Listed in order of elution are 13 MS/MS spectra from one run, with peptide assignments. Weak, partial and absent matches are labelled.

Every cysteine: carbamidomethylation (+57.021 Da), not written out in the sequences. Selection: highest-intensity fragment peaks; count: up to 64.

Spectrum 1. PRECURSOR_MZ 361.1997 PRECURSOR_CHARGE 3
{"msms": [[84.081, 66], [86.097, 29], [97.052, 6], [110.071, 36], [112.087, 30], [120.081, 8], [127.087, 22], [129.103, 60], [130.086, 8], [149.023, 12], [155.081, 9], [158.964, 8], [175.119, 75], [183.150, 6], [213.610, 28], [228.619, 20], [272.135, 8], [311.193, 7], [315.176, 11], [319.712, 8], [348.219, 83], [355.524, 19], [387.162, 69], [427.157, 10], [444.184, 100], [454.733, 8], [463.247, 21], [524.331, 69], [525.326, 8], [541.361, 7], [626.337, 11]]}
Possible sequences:
1. RDDGPPIRR (confidence 99%)
Peak annotations: 444.18 b4, 348.22 y6^2, 175.12 y1, 387.16 b3, 524.33 y4-NH3, 112.09 R-NH3 immonium, 86.10 L/I immonium, 127.09 int(GP-CO), 463.25 y8^2, 355.52 p-NH3^3, 427.16 b4-NH3, 155.08 int(GP), 272.14 b2, 454.73 y8-NH3^2, 319.71 y5^2, 541.36 y4, 311.19 y5-NH3^2

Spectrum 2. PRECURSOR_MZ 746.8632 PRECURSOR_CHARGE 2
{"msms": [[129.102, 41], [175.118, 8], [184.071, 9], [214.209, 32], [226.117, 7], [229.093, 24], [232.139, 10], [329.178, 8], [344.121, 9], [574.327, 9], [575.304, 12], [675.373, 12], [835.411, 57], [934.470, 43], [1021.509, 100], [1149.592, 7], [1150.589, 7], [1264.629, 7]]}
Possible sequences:
1. NNDKSVCTTAAVGR (confidence 99%)
Peak annotations: 1021.51 y10, 835.41 y8, 934.47 y9, 229.09 b2, 575.30 y11^2, 675.37 y7, 232.14 y2, 574.33 y6, 344.12 b3, 175.12 y1, 1150.59 y11+i, 1149.59 y11, 1264.63 y12

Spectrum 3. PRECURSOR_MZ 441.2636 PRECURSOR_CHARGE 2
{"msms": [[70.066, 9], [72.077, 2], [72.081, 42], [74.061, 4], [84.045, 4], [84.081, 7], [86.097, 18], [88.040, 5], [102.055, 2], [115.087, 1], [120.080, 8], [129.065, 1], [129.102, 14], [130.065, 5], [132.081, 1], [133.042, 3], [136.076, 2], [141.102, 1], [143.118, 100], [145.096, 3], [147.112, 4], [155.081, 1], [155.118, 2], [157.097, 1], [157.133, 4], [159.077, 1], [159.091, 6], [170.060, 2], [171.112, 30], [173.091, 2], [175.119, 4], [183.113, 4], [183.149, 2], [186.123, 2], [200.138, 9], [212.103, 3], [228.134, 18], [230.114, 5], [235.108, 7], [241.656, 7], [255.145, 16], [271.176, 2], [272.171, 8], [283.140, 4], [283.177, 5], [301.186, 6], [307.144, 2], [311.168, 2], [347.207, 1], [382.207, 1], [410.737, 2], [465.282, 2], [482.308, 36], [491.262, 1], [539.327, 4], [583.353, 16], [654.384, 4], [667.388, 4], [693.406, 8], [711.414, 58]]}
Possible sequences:
1. AVGATPLPR (confidence 99%)
Peak annotations: 143.12 a2, 711.41 y7, 72.08 V immonium, 482.31 y4, 171.11 b2, 86.10 L/I immonium, 228.13 b3, 255.15 y2-NH3, 583.35 y5, 129.10 int(VG-CO), 200.14 a3, 70.07 P immonium, 272.17 y2, 693.41 y7-H2O, 241.66 y4^2, 283.18 y5-H2O^2, 230.11 int(GAT), 74.06 T immonium, 175.12 y1, 212.10 int(GAT-H2O), 145.10 int(AT-CO), 465.28 y4-NH3, 173.09 int(AT), 382.21 b5-H2O, 157.10 int(VG), 129.07 int(GA), 347.21 y7-H2O^2, 155.08 int(AT-H2O)

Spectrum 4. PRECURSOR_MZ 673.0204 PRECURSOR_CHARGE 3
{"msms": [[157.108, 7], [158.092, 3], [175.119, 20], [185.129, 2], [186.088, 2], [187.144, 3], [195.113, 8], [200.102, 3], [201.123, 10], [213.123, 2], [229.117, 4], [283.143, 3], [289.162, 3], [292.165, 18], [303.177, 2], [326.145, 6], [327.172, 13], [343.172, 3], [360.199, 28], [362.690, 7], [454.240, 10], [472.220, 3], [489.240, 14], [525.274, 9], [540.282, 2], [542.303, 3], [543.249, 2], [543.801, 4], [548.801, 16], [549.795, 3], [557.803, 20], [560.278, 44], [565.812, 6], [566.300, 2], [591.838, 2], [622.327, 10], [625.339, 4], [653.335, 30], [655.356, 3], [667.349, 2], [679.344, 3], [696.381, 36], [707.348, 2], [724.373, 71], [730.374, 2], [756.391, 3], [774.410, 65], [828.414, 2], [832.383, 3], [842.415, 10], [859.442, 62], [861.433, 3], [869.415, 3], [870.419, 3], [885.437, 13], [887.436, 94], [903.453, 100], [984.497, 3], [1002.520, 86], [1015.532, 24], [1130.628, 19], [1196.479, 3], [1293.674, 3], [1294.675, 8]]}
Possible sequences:
1. RPAEAQAYKVETIAEGQR (confidence 99%)
Peak annotations: 903.45 y8, 887.44 b8, 1002.52 y9, 724.37 b7, 774.41 y7, 859.44 a8, 560.28 y5, 696.38 a7, 653.34 b6, 360.20 y3, 1015.53 b9, 175.12 y1, 557.80 b10^2, 292.17 int(YK), 548.80 b10-H2O^2, 489.24 y4, 885.44 y8-H2O, 327.17 b6^2, 201.12 int(VE-CO), 454.24 b4, 622.33 b11^2, 525.27 b5, 157.11 y1-H2O, 362.69 b7^2, 565.81 y10^2, 229.12 int(VE), 625.34 a6, 1293.67 y11, 158.09 y1-NH3, 200.10 int(AQ), 343.17 y3-NH3, 655.36 y6-H2O, 543.25 y5-NH3, 185.13 int(IA), 707.35 b7-NH3, 303.18 y2, 667.35 p-NH3^3, 186.09 int(GQ)

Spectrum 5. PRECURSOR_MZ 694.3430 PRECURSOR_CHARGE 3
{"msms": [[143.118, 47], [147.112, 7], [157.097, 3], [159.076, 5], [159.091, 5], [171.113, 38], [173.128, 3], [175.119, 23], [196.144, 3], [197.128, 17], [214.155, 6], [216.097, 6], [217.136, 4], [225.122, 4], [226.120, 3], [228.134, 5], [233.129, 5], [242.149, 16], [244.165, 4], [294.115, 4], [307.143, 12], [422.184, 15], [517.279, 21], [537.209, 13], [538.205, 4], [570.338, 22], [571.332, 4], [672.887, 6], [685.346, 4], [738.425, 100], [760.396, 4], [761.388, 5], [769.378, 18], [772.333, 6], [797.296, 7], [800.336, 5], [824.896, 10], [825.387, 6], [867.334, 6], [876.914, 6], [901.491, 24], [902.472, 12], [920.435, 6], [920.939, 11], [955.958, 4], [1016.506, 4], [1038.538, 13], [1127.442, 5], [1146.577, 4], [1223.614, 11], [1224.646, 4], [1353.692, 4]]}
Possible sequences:
1. GLASSQGQEGGAHYPAPGLGAR (confidence 90%)
Peak annotations: 738.43 y8, 143.12 a2, 171.11 b2, 901.49 y9, 175.12 y1, 570.34 y6, 769.38 y16^2, 242.15 b3, 1038.54 y10, 920.94 y19^2+i, 1223.61 y13, 824.90 y17-NH3^2, 216.10 int(SQ), 920.44 y19^2, 876.91 y18^2, 214.16 a3, 159.08 int(AS), 228.13 int(GLG), 955.96 y20^2, 226.12 int(APG)

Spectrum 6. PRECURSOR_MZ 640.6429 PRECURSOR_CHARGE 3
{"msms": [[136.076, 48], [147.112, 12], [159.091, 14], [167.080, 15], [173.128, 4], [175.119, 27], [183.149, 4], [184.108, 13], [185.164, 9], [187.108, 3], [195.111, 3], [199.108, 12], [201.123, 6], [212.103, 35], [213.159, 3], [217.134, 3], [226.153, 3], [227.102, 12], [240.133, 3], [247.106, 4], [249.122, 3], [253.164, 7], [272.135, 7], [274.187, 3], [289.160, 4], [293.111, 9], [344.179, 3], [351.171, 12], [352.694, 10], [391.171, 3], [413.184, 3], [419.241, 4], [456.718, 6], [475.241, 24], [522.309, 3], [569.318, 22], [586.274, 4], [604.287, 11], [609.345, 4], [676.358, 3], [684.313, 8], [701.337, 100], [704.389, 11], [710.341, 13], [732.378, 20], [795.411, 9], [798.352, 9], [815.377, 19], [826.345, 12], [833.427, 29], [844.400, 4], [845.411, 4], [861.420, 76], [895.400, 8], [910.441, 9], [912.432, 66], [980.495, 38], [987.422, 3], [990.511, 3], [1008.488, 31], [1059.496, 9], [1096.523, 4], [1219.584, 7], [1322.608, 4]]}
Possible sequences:
1. IRNGQYEFPNPEWNR (confidence 99%)
Peak annotations: 701.34 y5, 861.42 b7, 912.43 y7, 136.08 Y immonium, 980.50 a8, 212.10 int(PN), 1008.49 b8, 833.43 a7, 175.12 y1, 475.24 y3, 569.32 b5, 732.38 b6, 815.38 y6, 159.09 W immonium, 184.11 b3-NH3^2, 199.11 int(PE-CO), 227.10 int(PE), 351.17 y5^2, 604.29 y4, 1059.50 y8, 293.11 int(YE), 798.35 y6-NH3, 684.31 y5-NH3, 895.40 y7-NH3, 253.16 b2-NH3, 1219.58 b10, 272.14 y2-NH3, 456.72 y7^2, 289.16 y2, 844.40 b7-NH3, 586.27 y4-H2O, 413.18 int(PEW)
Probably mixed in: QYGGPPPEWDGESPLHR, 3+, precursor 641.30. Ions: 609.35 y5, 795.41 y7, 910.44 y8, 1322.61 y11

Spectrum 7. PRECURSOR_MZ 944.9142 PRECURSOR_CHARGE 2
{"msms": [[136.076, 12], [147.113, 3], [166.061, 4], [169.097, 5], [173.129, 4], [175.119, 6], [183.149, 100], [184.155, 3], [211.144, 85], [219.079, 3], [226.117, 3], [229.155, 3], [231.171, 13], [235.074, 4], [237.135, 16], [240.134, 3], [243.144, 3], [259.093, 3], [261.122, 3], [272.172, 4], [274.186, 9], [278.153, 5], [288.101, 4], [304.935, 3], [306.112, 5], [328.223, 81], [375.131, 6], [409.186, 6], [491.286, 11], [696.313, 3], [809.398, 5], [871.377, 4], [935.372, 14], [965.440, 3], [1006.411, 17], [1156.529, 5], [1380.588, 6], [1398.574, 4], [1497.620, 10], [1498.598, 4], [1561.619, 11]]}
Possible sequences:
1. NKDNM[Oxidation]CGVASM[Oxidation]ASYPIV (confidence 45%)
2. NKDNM[Oxidation]CGVASM[Oxidation]ASYPLV (confidence 45%)
The sequence fits with Ile and with Leu.
Peak annotations under the best match: 328.22 y3, 1006.41 b9, 935.37 b8, 231.17 y2, 136.08 Y immonium, 1561.62 b14, 491.29 y4, 1497.62 b14-CH4SO, 306.11 int(ASM[Oxidation]), 871.38 b8-CH4SO, 288.10 int(ASM[Oxidation]-H2O), 243.14 b2, 226.12 b2-NH3

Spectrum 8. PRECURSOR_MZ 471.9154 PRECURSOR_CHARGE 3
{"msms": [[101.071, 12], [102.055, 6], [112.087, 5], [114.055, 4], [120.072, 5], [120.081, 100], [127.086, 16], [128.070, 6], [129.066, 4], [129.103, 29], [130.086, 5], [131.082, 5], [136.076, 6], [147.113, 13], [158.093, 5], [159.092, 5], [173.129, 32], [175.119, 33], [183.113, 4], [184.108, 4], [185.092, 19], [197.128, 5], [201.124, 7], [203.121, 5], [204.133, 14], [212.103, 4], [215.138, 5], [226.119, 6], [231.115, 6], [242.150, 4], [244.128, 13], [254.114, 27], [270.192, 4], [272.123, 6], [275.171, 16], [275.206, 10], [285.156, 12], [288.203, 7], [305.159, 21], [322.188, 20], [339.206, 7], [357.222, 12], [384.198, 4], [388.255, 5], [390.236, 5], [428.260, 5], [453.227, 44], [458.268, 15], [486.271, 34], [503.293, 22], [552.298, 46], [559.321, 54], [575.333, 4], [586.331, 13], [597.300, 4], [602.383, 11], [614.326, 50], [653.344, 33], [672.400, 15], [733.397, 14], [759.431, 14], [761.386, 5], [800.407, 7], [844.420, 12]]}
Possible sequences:
1. RISEQFTVMFR (confidence 99%)
Peak annotations: 120.08 F immonium, 614.33 b5, 552.30 y4, 453.23 y3, 486.27 b4, 175.12 y1, 653.34 y5, 173.13 int(IS-CO), 305.16 y2-NH3, 322.19 y2, 127.09 b2-NH3^2, 733.40 a6, 586.33 a5, 844.42 b7-H2O, 357.22 b3, 101.07 Q immonium, 800.41 y6, 201.12 int(IS), 231.12 int(VM), 102.06 E immonium, 112.09 R-NH3 immonium, 203.12 int(VM-CO), 158.09 y1-NH3, 761.39 b6, 183.11 int(IS-H2O), 270.19 b2, 597.30 b5-NH3

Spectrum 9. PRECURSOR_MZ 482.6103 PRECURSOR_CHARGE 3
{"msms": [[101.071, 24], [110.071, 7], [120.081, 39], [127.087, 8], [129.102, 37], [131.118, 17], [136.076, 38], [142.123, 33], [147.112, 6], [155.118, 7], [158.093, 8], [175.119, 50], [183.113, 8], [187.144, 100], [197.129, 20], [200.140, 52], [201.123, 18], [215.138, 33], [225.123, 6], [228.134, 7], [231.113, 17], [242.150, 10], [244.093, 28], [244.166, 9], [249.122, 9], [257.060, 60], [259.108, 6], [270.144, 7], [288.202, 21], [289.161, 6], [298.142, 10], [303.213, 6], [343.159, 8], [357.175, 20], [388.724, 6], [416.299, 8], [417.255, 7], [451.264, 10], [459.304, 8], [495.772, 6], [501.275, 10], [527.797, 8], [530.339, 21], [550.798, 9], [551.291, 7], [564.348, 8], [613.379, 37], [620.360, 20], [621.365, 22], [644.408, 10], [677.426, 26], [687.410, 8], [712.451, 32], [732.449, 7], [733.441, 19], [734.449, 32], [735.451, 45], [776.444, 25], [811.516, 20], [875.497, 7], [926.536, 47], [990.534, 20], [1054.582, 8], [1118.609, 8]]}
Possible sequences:
1. ITLQDVVM[Oxidation]LNRK (confidence 99%)
Peak annotations: 187.14 a2, 926.54 y8-CH4SO, 613.38 y5-CH4SO, 129.10 y1-H2O, 215.14 b2, 776.44 y6, 101.07 Q immonium, 530.34 y4, 357.18 int(LQD), 197.13 b2-H2O, 811.52 y7-CH4SO, 990.53 y8, 550.80 y9-H2O^2, 343.16 int(QDV), 551.29 y9-NH3^2, 417.26 y3, 388.72 y6^2, 495.77 y8^2, 147.11 y1, 303.21 y2

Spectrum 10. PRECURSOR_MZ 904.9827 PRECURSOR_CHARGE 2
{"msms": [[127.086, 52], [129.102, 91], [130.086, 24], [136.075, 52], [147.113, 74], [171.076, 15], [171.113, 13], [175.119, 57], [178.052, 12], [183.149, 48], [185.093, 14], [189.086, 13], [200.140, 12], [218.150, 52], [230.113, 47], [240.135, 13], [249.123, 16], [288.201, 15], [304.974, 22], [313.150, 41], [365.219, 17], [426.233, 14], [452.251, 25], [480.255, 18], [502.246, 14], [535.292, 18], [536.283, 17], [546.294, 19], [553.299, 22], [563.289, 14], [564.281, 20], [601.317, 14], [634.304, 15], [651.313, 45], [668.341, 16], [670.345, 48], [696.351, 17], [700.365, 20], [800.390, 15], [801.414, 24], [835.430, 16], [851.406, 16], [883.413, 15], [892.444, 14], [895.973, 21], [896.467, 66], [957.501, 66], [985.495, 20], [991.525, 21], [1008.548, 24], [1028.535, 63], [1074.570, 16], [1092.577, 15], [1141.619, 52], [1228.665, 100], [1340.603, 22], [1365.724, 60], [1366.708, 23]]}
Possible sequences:
1. QTTLHSLAGVTFTSFAK (confidence 99%)
Peak annotations: 1228.67 y12, 129.10 y1-H2O, 147.11 y1, 896.47 p-NH3^2, 957.50 y9, 1028.54 y10, 1365.72 y13, 1141.62 y11, 218.15 y2, 670.35 b13-H2O^2, 230.11 b2, 651.31 b6-NH3, 313.15 b3-H2O, 452.25 y4, 1008.55 b10, 130.09 y1-NH3, 801.41 y7, 553.30 y5, 991.53 b10-NH3, 895.97 p-H2O^2, 564.28 b5-NH3, 700.37 y6, 546.29 b11-H2O^2, 535.29 y5-H2O, 365.22 y3, 668.34 b6, 835.43 b8-NH3, 249.12 int(TF), 171.08 int(TS-H2O), 1092.58 b11-NH3, 892.44 b9-NH3, 563.29 b5-H2O, 426.23 b4-H2O, 189.09 int(TS), 200.14 y2-H2O

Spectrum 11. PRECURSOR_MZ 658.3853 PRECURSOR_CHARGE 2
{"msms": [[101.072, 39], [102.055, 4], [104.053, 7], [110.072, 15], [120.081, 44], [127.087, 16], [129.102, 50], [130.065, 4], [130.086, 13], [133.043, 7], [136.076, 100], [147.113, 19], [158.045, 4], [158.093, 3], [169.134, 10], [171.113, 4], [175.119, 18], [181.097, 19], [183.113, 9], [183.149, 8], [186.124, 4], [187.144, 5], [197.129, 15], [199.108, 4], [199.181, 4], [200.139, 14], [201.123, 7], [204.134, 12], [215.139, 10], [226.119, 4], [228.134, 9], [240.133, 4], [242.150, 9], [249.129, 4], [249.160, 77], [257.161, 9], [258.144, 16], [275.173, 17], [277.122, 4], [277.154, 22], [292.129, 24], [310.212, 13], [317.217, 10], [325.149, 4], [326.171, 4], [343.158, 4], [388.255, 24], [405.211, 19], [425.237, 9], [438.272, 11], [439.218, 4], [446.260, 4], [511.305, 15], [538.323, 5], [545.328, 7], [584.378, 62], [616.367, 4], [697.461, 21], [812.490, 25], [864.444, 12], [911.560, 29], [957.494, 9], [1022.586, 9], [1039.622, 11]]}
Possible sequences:
1. IYQVDLPVIQK (confidence 99%)
Peak annotations: 136.08 Y immonium, 249.16 a2, 584.38 y5, 129.10 y1-H2O, 101.07 Q immonium, 911.56 y8, 812.49 y7, 292.13 int(YQ), 388.26 y3, 277.15 b2, 697.46 y6, 147.11 y1, 405.21 b3, 275.17 y2, 258.14 y2-NH3, 197.13 int(PV), 511.31 y9-H2O^2, 200.14 int(QV-CO), 130.09 y1-NH3, 310.21 int(LPV), 1039.62 y9, 438.27 int(PVIQ), 169.13 int(PV-CO), 425.24 int(VDLP), 242.15 int(IQ), 228.13 int(QV), 257.16 y2-H2O, 1022.59 y9-NH3, 326.17 int(DLP)

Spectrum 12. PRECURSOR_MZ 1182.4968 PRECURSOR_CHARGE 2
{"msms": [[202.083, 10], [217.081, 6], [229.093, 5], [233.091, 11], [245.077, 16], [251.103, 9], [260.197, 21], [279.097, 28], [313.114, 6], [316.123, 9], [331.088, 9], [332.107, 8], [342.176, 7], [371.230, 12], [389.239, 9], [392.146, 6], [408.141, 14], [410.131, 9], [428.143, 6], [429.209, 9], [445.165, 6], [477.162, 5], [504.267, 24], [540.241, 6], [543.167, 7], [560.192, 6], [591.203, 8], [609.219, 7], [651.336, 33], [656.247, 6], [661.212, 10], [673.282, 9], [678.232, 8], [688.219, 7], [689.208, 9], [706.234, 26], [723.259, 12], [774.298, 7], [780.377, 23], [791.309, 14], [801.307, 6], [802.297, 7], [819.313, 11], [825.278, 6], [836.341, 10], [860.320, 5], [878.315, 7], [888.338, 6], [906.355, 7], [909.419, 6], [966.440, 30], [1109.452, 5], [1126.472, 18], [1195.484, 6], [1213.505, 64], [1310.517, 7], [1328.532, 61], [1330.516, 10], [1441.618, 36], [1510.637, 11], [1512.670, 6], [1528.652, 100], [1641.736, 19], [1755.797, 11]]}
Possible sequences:
1. YDESNNLSLDSCGEEFDELK (confidence 99%)
Peak annotations: 1528.65 y13, 1213.51 y10, 1328.53 y11, 1441.62 y12, 651.34 y5, 966.44 y8, 279.10 b2, 706.23 b6-NH3, 504.27 y4, 780.38 y6, 260.20 y2, 1641.74 y14, 1126.47 y9, 245.08 int(DE), 408.14 b3, 371.23 y3-H2O, 723.26 b6, 1510.64 y13-H2O, 819.31 b7-NH3, 836.34 b7, 202.08 int(SN), 251.10 a2, 389.24 y3, 316.12 int(SNN), 429.21 int(SNNL), 332.11 int(DES), 591.20 b5-H2O, 342.18 int(NNL), 609.22 b5, 1310.52 y11-H2O, 906.36 b8-NH3, 909.42 y7, 392.15 int(EFD), 445.17 int(ESNN), 1195.48 y10-H2O, 217.08 int(ES), 229.09 int(NN), 477.16 b4-H2O, 1109.45 y9-NH3

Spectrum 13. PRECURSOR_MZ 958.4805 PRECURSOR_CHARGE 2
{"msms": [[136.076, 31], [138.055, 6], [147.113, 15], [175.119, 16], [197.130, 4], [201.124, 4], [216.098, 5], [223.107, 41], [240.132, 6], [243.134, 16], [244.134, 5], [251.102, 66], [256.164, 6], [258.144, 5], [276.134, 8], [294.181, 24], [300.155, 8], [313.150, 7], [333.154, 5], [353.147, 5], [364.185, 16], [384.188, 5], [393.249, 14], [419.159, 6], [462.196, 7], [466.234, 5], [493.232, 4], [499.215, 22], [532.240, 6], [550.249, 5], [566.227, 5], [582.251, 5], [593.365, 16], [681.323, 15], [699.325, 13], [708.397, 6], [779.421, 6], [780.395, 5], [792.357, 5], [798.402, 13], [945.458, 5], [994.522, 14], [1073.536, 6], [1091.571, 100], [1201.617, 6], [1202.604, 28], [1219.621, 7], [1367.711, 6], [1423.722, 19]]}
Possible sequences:
1. SYIEGFQPSQADTVVFK (confidence 99%)
Peak annotations: 1091.57 y10, 251.10 b2, 223.11 a2, 136.08 Y immonium, 1202.60 y11-NH3, 294.18 y2, 499.22 int(PSQAD), 1423.72 y13, 593.37 y5, 243.13 int(IE), 364.19 b3, 147.11 y1, 393.25 y3, 994.52 y9, 276.13 int(FQ), 300.16 int(IEG), 1219.62 y11, 462.20 int(EGFQ), 313.15 int(QPS), 779.42 y7, 532.24 b5-H2O, 708.40 y6, 1201.62 y11-H2O, 384.19 int(PSQA), 216.10 int(SQ), 333.15 int(GFQ), 550.25 b5, 493.23 b4, 201.12 int(TV)

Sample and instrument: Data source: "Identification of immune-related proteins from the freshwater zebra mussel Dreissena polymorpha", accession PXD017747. The biological source of the sample is Dreissena polymorpha. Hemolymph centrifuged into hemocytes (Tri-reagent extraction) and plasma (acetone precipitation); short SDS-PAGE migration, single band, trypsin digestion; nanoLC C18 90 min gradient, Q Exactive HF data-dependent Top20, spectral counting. Digestion protease: trypsin. Tandem mass spectra were obtained on Q Exactive HF.